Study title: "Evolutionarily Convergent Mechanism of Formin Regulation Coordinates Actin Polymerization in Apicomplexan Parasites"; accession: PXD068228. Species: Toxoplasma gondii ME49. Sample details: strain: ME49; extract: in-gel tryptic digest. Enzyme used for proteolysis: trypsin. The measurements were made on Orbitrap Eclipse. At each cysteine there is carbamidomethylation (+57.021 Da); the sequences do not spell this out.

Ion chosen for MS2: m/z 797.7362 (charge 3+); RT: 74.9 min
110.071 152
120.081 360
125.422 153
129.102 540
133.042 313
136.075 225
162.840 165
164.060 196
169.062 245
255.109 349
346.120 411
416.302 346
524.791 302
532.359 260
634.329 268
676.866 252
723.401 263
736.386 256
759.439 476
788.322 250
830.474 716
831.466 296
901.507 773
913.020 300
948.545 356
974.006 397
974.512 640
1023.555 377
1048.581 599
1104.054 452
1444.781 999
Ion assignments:
120.081: imm. F
133.042: imm. C(cam)
169.062: b2-NH3+
346.120: b3+
416.302: y3+
524.791: y9++
759.439: y6+
830.474: y7+
901.507: y8+
974.006: y18++
974.512: y18++ M+1
1023.555: y19++
1048.581: y9+
1444.781: y13+
Possible sequences:
1. ANCVDSTAKPEAVFAAEVDKLR - 0.90
Mods: only the fixed ones
Elemental formula: C102H167N29O35S
Precursor error: -1.4 ppm
Source protein: rRNA 2'-O-methyltransferase fibrillarin (TGME49_311430, A0A125YVR6)
Taxon: Toxoplasma gondii
Residues the ladder does not order: A1-C3, D5-K9, P10-V13, E17-D19, K20-R22